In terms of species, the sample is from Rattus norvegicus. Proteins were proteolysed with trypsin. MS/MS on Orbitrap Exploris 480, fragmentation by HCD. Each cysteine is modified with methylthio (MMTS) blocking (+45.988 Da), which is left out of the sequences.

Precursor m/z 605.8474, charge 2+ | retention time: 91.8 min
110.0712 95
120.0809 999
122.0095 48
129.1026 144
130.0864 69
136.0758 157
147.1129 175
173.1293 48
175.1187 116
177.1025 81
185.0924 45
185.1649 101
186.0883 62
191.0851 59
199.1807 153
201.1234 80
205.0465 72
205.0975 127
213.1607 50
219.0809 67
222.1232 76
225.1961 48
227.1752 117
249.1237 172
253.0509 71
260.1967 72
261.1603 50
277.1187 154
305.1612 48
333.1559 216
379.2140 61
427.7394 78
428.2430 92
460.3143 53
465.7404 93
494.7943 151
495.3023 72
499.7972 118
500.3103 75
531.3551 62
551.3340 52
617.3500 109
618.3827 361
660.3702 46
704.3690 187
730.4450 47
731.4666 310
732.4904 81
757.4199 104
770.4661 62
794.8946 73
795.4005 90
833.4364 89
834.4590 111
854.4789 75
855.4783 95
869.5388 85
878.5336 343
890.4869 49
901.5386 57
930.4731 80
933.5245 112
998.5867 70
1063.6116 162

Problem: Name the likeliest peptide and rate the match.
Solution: {"FGQFLSASLLK": "confident, 99%"}

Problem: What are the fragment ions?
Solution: 120.08 immonium F | 129.10 y1-H2O+ | 130.09 y1-NH3+ | 147.11 y1+ | 173.13 internal LS-CO | 177.10 a2+ | 186.09 internal GQ | 199.18 internal LL-CO | 201.12 internal LS | 205.10 b2+ | 227.18 internal LL | 260.20 y2+ | 261.16 internal FL | 305.16 a3+ | 333.16 b3+ | 460.31 y4+ | 494.79 y9-H2O++ | 531.36 y5+ | 618.38 y6+ | 731.47 y7+ | 878.53 y8+ | 1063.61 y10+